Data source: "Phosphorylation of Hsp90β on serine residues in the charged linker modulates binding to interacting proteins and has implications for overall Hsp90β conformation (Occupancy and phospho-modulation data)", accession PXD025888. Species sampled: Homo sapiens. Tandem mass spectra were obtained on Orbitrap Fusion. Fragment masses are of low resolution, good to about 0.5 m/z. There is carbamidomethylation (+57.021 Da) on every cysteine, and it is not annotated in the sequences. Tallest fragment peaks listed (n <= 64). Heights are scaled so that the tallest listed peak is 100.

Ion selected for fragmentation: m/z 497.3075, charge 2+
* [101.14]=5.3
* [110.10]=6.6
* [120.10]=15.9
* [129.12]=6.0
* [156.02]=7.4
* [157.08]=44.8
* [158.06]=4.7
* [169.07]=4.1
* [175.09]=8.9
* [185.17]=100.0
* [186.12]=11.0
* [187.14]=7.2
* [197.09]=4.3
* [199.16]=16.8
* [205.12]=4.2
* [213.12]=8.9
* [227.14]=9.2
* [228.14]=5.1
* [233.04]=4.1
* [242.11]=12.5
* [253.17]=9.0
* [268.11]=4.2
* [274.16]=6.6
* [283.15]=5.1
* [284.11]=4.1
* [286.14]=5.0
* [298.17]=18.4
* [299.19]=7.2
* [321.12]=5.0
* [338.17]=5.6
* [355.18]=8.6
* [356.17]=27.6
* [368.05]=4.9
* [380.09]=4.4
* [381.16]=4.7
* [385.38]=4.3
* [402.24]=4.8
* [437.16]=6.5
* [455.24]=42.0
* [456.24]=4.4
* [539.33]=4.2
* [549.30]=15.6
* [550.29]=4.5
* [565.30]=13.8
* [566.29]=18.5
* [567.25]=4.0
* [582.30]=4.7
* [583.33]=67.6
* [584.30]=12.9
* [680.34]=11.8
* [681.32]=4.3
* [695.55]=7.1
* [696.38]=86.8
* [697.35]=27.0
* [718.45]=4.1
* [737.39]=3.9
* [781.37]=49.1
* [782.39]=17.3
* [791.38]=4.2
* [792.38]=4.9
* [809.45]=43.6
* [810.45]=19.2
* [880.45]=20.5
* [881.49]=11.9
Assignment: LAILQVGNR(+10)
Match confidence: 99%
Precursor error: -0.2 ppm
Intensity explained: 63%
Source protein: C-1-tetrahydrofolate synthase, cytoplasmic (MTHFD1, P11586)
Organism: Homo sapiens
Precursor neutral mass: 992.600 Da
Order not shown by the fragments: N8-R9
Annotated peaks:
299.19: y2
356.17: y3
455.24: y4
583.33: y5
696.38: y6
809.45: y7
880.45: y8
298.17: b3
539.33: b5
695.55: b7
338.17: y3-H2O
565.30: y5-H2O
566.29: y5-NH3
157.08: a2
185.17: y1 or b2
456.24: y4 isotope
567.25: y5-NH3 isotope
584.30: y5 isotope
697.35: y6 isotope
810.45: y7 isotope
881.49: y8 isotope